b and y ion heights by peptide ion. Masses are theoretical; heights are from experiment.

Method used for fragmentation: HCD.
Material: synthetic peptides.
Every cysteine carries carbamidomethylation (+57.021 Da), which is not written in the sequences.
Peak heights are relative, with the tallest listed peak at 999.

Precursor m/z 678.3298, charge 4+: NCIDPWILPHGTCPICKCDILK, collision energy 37
-----
- pico 147.113 intens. 783 = y1
- pico 187.144 intens. 53 = y3++
- pico 260.197 intens. 506 = y2
- pico 275.081 intens. 999 = b2
- pico 373.281 intens. 183 = y3
- pico 388.165 intens. 145 = b3
- pico 488.308 intens. 112 = y4
- pico 503.192 intens. 124 = b4
- pico 534.591 intens. 97 = y13+++
- pico 566.942 intens. 71 = y14+++
- pico 573.804 intens. 115 = y9++
- pico 648.339 intens. 281 = y5
- pico 704.358 intens. 107 = y17+++
- pico 732.854 intens. 138 = y12++
- pico 776.433 intens. 181 = y6
- pico 801.383 intens. 490 = y13++
- pico 849.910 intens. 933 = y14++
- pico 906.452 intens. 222 = y15++
- pico 936.464 intens. 276 = y7
- pico 962.994 intens. 165 = y16++
- pico 1056.034 intens. 108 = y17++
- pico 1104.560 intens. 84 = y18++
- pico 1146.601 intens. 265 = y9
- pico 1306.632 intens. 139 = y10
- pico 1464.701 intens. 232 = y12
-----

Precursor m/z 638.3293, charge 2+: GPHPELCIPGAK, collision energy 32
-----
- pico 147.113 intens. 118 = y1
- pico 155.081 intens. 111 = b2
- pico 218.150 intens. 89 = y2
- pico 275.171 intens. 67 = y3
- pico 292.140 intens. 625 = b3
- pico 316.164 intens. 4 = b6++
- pico 372.224 intens. 999 = y4
- pico 389.193 intens. 11 = b4
- pico 396.179 intens. 36 = b7++
- pico 452.721 intens. 16 = b8++
- pico 485.308 intens. 62 = y5
- pico 492.763 intens. 159 = y9++
- pico 518.236 intens. 34 = b5
- pico 529.758 intens. 4 = b10++
- pico 561.292 intens. 307 = y10++
- pico 609.819 intens. 4 = y11++
- pico 631.320 intens. 47 = b6
- pico 645.339 intens. 54 = y6
- pico 758.423 intens. 105 = y7
- pico 791.350 intens. 153 = b7
- pico 887.466 intens. 89 = y8
- pico 904.435 intens. 250 = b8
- pico 984.518 intens. 854 = y9
- pico 1058.509 intens. 36 = b10
- pico 1121.577 intens. 74 = y10
- pico 1129.546 intens. 51 = b11
-----

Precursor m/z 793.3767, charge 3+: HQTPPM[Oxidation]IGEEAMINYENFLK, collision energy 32
-----
- pico 147.113 intens. 536 = y1
- pico 260.197 intens. 244 = y2
- pico 261.158 intens. 151 = y4++
- pico 266.125 intens. 84 = b2
- pico 281.143 intens. 82 = b5++
- pico 354.660 intens. 416 = b6++
- pico 367.172 intens. 224 = b3
- pico 411.202 intens. 129 = b7++
- pico 439.713 intens. 402 = b8++
- pico 504.234 intens. 105 = b9++
- pico 521.308 intens. 242 = y4
- pico 568.756 intens. 363 = b10++
- pico 604.274 intens. 502 = b11++
- pico 650.351 intens. 146 = y5
- pico 708.313 intens. 827 = b6
- pico 813.414 intens. 450 = y6
- pico 821.397 intens. 475 = b7
- pico 878.419 intens. 245 = b8
- pico 927.457 intens. 999 = y7
- pico 1040.541 intens. 668 = y8
- pico 1171.582 intens. 408 = y9
- pico 1207.541 intens. 254 = b11
- pico 1242.619 intens. 275 = y10
- pico 1338.582 intens. 115 = b12
-----

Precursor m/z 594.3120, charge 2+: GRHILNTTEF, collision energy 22
-----
- pico 166.086 intens. 127 = y1
- pico 214.130 intens. 25 = b2
- pico 295.129 intens. 105 = y2
- pico 346.204 intens. 28 = b6++
- pico 351.189 intens. 20 = b3
- pico 396.177 intens. 66 = y3
- pico 396.727 intens. 74 = b7++
- pico 447.251 intens. 147 = b8++
- pico 464.273 intens. 160 = b4
- pico 497.224 intens. 53 = y4
- pico 511.773 intens. 999 = b9++
- pico 577.357 intens. 252 = b5
- pico 611.267 intens. 68 = y5
- pico 691.400 intens. 137 = b6
- pico 724.351 intens. 53 = y6
- pico 792.448 intens. 115 = b7
- pico 837.435 intens. 12 = y7
- pico 893.495 intens. 270 = b8
- pico 974.494 intens. 25 = y8
- pico 1022.538 intens. 152 = b9
-----